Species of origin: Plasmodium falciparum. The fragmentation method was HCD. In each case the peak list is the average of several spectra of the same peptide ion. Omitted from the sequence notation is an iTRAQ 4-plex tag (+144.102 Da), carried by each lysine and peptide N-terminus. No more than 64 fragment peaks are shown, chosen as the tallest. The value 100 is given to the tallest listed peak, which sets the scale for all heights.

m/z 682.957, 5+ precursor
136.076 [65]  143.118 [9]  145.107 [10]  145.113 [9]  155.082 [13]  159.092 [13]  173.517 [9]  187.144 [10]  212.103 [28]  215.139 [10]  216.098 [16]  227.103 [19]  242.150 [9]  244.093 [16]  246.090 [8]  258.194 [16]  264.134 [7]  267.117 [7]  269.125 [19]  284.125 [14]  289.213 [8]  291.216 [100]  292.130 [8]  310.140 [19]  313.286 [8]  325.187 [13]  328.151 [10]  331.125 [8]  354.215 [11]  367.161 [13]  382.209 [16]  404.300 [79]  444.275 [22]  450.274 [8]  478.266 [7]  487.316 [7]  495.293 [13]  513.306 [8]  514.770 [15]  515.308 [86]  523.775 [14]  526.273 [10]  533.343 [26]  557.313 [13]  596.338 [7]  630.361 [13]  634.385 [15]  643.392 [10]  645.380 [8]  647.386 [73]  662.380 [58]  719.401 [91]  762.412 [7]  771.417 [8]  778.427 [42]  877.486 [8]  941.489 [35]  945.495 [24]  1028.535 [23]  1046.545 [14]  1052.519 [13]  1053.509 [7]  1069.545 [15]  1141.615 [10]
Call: IWAFGPETIGPNLLTDNTSGIQYMNEIK, probability 99%
Mods: only the fixed ones | Molecular formula: C149[13C]6H240N36[15N]2O46S | Monoisotopic mass: 3409.7472 Da | Backbone bonds with an ion: 14 of 27 | Order taken from the database: P6-E7, I9-I21
Assignments: {"136.076": "Y immonium", "145.107": "cleaved tag", "155.082": "int. GP", "159.092": "W immonium", "187.144": "int. TI-CO", "212.103": "int. PN", "215.139": "int. TI", "216.098": "int. NT", "227.103": "int. PE", "242.150": "int. IQ", "244.093": "int. NE", "246.090": "int. MN", "258.194": "b1", "264.134": "int. QY-CO", "269.125": "int. GPN", "284.125": "int. GPE", "291.216": "y1", "292.130": "int. QY", "310.140": "int. PET-H2O", "325.187": "int. PNL", "328.151": "int. PET", "331.125": "int. TDN", "382.209": "int. IGPN", "404.300": "y2", "444.275": "b2", "487.316": "a3", "515.308": "b3", "526.273": "y7-H2O(2+)", "533.343": "y3", "630.361": "y4-NH3", "634.385": "a4", "647.386": "y4", "662.380": "b4", "719.401": "b5", "778.427": "y5", "941.489": "y6", "945.495": "b7", "1028.535": "b8-H2O", "1046.545": "b8", "1052.519": "y7-NH3", "1053.509": "y7-NH3 13C", "1069.545": "y7", "1141.615": "b9-H2O"}